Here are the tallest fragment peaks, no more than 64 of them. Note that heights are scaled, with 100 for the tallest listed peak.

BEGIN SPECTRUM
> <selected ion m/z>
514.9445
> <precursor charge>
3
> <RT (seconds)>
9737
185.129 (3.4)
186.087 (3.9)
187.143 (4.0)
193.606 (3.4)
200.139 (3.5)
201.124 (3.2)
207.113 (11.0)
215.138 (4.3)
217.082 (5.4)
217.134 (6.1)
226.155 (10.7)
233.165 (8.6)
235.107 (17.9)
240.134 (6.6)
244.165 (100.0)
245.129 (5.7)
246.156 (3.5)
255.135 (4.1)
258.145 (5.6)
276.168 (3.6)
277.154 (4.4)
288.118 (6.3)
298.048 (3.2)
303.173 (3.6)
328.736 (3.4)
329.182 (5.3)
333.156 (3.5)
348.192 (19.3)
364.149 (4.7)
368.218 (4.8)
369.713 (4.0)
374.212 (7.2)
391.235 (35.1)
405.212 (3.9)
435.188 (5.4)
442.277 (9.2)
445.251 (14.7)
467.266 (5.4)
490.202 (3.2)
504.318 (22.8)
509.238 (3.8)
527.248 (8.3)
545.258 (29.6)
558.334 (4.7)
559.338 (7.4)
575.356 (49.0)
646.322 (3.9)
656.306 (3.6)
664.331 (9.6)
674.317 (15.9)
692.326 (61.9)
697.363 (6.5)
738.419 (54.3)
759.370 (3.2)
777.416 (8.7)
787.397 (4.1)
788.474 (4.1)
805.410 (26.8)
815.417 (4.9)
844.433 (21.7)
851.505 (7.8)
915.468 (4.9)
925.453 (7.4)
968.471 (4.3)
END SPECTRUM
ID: KEASEFLYALFPK, 0.99
Formula: C75H111N15O20
Calculated mass: 1541.8130 Da
Intensity explained: 76%
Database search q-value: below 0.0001
Protein's organism: Chlorobaculum tepidum
Neutral mass: 1541.812 Da
Order not shown by the fragments: K1-E2, S4-E5, P12-K13
Peak annotations:
244.165 y2
692.326 b6
738.419 y6
575.356 y5
391.235 y3
545.258 b5
805.410 b7
504.318 y4
348.192 int LYA
235.107 int YA
674.317 b6-H2O
207.113 int YA-CO
226.155 y2-H2O
664.331 a6
777.416 a7
527.248 b5-H2O
851.505 y7
240.134 b2-H2O
288.118 int EAS
217.134 int FP-CO
245.129 int FP
258.145 b2
435.188 int ASEF
217.082 int SE
329.182 b3
364.149 int SEF
558.334 y5-NH3
277.154 int LY
968.471 b8
787.397 b7-H2O
369.713 y6++
185.129 int AL

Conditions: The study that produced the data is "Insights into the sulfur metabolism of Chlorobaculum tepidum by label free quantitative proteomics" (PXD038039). Species: Chlorobaculum tepidum TLS. Sample details: material: whole cell lysate; time: 20 hours post incubation. For digestion, trypsin was used. The data were collected using HCD fragmentation.